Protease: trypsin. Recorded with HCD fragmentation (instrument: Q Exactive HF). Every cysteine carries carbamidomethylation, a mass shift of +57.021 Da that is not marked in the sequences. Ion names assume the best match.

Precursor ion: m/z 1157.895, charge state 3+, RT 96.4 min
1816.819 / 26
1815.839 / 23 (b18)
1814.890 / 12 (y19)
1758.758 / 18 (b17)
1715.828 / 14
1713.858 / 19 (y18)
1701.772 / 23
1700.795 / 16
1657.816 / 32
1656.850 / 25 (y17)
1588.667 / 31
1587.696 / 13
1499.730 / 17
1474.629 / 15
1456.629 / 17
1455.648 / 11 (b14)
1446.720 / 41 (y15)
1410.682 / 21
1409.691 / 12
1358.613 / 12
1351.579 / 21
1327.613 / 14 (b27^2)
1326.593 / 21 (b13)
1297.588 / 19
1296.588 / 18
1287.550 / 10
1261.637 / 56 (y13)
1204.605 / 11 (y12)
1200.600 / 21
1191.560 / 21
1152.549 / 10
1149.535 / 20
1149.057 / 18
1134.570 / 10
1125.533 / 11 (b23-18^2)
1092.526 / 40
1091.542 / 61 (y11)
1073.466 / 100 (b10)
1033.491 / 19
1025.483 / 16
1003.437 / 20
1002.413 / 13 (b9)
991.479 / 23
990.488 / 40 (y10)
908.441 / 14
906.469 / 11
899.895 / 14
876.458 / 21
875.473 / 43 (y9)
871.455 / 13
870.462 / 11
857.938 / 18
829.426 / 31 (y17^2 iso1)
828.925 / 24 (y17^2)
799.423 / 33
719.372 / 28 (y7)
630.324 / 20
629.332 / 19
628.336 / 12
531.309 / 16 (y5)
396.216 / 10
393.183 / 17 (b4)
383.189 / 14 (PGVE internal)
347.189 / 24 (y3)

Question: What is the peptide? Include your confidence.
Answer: {"TPGHPEYGYAPGVETTTGPLGQGITN[Deamidated]GVGMALAEK": 0.98}

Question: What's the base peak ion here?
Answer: At m/z 1073.466 the ion is b10, which denotes the first 10 residues (TPGHPEYGYA), charge 1+.

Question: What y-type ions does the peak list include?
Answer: y3, y5, y7, y9, y10, y11, y12, y13, y15, y17, y18 and y19.

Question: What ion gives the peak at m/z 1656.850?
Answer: Assignment for m/z 1656.850: y17, i.e. the last 17 residues (PLGQGITNGVGMALAEK), charge 1+.

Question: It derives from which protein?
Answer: Transketolase (tkt, A0A9E4N6I2, Candidatus Thiodiazotropha), residues 97 to 131.